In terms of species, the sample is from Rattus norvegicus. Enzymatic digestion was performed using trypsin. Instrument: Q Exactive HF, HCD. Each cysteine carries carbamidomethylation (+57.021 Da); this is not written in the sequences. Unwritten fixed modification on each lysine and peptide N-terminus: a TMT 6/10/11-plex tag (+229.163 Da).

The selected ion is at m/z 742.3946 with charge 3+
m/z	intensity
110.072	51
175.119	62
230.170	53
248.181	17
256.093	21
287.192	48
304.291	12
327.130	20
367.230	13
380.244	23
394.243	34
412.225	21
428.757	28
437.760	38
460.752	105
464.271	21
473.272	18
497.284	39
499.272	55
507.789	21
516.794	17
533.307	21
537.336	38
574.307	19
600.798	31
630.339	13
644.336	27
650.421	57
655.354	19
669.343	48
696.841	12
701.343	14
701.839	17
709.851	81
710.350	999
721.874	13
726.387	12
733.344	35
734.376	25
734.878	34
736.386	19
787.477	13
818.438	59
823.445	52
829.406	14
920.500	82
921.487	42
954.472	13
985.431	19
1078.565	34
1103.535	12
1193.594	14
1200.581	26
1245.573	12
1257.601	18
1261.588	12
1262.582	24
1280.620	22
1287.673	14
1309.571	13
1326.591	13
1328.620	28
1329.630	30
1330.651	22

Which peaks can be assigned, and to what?
110.072: imm. H; 175.119: y1; 230.170: whole tag; 367.230: b1; 394.243: b5++; 412.225: y9++; 428.757: b6-H2O++; 437.760: b6++; 460.752: y10++; 464.271: b7-H2O++; 497.284: y5; 507.789: b8-H2O++; 516.794: b8++; 537.336: b3; 574.307: b9++; 644.336: b11-H2O++; 650.421: b4; 655.354: y7; 726.387: y8; 736.386: precursor-H2O+++; 787.477: b5; 823.445: y9; 920.500: y10; 1078.565: y12; 1193.594: y13; 1280.620: y14; 1287.673: b11-H2O

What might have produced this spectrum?
HVALHSASN(+0.98)GTPPAGTPPGAR
Conf.: firm, 99%
Other possibilities: none found

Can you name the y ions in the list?
y1, y5, y7, y8, y9, y10, y12, y13 and y14.